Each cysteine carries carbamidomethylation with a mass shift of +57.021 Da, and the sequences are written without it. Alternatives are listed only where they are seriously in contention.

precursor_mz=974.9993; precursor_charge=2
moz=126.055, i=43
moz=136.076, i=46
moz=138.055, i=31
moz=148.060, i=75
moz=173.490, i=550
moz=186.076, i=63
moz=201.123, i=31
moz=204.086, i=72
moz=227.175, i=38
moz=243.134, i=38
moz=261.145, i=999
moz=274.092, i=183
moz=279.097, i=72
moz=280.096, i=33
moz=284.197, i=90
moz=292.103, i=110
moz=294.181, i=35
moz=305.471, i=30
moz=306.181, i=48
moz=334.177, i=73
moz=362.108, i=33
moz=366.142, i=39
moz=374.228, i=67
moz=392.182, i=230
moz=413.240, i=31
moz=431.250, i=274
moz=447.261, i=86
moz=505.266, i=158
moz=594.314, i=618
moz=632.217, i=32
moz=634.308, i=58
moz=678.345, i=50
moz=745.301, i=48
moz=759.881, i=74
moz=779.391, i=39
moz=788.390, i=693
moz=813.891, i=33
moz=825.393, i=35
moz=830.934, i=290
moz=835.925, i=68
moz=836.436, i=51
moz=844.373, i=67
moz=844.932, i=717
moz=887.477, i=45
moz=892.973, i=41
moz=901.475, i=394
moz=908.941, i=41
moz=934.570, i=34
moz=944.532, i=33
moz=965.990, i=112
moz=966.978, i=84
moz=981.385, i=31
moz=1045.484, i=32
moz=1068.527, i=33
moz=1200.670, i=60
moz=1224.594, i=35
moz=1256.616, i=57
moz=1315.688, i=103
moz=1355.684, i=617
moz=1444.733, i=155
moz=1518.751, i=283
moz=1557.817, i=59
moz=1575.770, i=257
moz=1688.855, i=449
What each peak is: immonium Y at 136.076, y1 at 148.060, int(TV) at 201.123, int(LI) at 227.175, y2-H2O at 243.134, y2 at 261.145, b2 at 279.097, int(GIL) at 284.197, int(YGI) at 334.177, y3 at 374.228, b3 at 392.182, y4-H2O at 413.240, y4 at 431.250, int(YGIL) at 447.261, b4 at 505.266, y5 at 594.314, b5 at 634.308, b12^2 at 678.345, b13^2 at 759.881, b14-H2O^2 at 779.391, b14^2 at 788.390, b15-H2O^2 at 835.925, b15^2 at 844.932, b16^2 at 901.475, precursor-H2O^2 at 965.990, y11 at 1200.670, b11 at 1256.616, y12 at 1315.688, b12 at 1355.684, y13 at 1444.733, b13 at 1518.751, y14 at 1557.817, b14 at 1575.770, b15 at 1688.855
Assignment: DYLIEDGTVHLVYGILE (confidence 99%)
Precursor mass error: +0.6 ppm | Bond coverage: 11 of 16 | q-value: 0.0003 | Protein's organism: Homo sapiens | Observed mass: 1947.984 Da | Order taken from the database: D1-Y2, G7-L11

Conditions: The biological source of the sample is Homo sapiens. Conditions of this sample: strain: SH-SY5Y; material: conditioned culture medium (secretome); genotype: wild type; medium: serum-free RPMI. The proteins underwent trypsin digestion. MS instrument: Orbitrap Fusion | fragmentation: HCD.